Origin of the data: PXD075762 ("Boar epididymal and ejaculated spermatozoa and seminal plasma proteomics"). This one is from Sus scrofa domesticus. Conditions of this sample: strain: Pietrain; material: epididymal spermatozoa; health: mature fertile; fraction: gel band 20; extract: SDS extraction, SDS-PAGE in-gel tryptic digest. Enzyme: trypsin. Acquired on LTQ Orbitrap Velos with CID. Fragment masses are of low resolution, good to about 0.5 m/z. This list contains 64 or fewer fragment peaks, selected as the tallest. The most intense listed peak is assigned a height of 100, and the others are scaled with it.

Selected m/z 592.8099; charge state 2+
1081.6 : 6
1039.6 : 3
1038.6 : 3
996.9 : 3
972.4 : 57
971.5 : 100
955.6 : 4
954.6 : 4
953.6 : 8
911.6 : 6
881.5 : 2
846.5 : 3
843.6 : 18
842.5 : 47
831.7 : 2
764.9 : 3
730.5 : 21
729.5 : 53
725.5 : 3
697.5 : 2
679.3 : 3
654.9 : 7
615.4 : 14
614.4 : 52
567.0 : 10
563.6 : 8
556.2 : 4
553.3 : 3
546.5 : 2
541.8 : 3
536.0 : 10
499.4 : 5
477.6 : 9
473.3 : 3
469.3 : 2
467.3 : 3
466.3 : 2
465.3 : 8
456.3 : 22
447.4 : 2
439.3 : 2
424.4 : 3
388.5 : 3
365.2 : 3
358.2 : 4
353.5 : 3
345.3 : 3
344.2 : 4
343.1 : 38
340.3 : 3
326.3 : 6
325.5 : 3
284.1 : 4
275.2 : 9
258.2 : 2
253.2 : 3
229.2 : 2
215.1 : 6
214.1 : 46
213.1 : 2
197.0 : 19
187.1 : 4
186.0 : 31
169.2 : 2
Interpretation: RGEREPGQQK
Reliability: low
Not ruled out: none
Annotation: 275.2 (y2), 842.5 (y7), 971.5 (y8), 214.1 (b2), 343.1 (b3), 499.4 (b4), 725.5 (b6), 1038.6 (b9), 258.2 (y2-NH3), 953.6 (y8-H2O), 477.6 (y8-H2O(2+)), 197.0 (b2-NH3), 326.3 (b3-NH3), 186.0 (a2), 843.6 (y7 13C), 954.6 (y8-H2O 13C), 972.4 (y8 13C), 1039.6 (b9 13C)